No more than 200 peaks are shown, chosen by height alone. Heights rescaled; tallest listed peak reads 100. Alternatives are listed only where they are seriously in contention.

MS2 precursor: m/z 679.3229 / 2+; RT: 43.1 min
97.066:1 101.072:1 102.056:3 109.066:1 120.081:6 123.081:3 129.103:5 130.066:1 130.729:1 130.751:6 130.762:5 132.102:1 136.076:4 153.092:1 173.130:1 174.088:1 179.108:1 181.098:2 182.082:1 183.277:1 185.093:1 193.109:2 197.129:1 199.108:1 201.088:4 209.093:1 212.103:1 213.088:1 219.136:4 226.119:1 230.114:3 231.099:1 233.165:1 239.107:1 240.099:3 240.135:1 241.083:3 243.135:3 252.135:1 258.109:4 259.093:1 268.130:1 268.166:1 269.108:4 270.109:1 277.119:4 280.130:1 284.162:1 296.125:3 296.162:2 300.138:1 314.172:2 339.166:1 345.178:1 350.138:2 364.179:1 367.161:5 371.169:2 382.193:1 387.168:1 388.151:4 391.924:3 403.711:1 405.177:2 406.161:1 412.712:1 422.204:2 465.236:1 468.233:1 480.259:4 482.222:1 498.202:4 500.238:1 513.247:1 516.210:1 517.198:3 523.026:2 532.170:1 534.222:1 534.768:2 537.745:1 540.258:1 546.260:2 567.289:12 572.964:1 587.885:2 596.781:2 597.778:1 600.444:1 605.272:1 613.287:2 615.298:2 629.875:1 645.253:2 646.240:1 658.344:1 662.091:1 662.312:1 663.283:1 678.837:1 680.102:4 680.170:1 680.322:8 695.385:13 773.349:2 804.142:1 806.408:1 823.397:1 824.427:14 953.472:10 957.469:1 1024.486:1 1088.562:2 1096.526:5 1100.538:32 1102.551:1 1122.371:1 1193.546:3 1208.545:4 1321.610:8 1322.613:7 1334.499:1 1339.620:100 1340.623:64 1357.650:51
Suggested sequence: QEFEEKSGRTF, almost certain
Modified residues: none
Elemental formula: C59H88N16O21
Theoretical neutral mass: 1356.6310 Da
Explained intensity: 26%
Source protein: RNA polymerase II subunit A C-terminal domain phosphatase SSU72 (SSU72, Q9NP77)
Location: 177-187
Species: Homo sapiens
Observed mass: 1356.631 Da
Fragment assignments:
101.072 → a1
102.056 → Imm-E
120.081 → Imm-F
230.114 → a2
240.099 → b2-H2O
241.083 → b2-NH3
258.109 → b2
345.178 → internal EKS
387.168 → b3-H2O
388.151 → b3-NH3
403.711 → y7-H2O(2+)
405.177 → b3
406.161 → internal EFE
468.233 → y8-H2O(2+)
480.259 → y4
516.210 → b4-H2O
517.198 → b4-NH3
534.222 → b4
537.745 → b9-NH3(2+)
546.260 → b9(2+)
567.289 → y5
596.781 → b10(2+)
615.298 → y10(2+)
645.253 → b5-H2O
646.240 → b5-NH3
695.385 → y6
773.349 → b6-H2O
824.427 → y7
953.472 → y8
1100.538 → y9

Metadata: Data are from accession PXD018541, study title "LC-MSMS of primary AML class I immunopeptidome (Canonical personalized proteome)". This one is from Homo sapiens. The sample: material: xenograft tumor from NSG mouse; clinical group: acute myeloid leukemia; extract: MHC class I peptides. Which protease was used? None; the peptides were measured undigested. Which instrument? Q Exactive HF.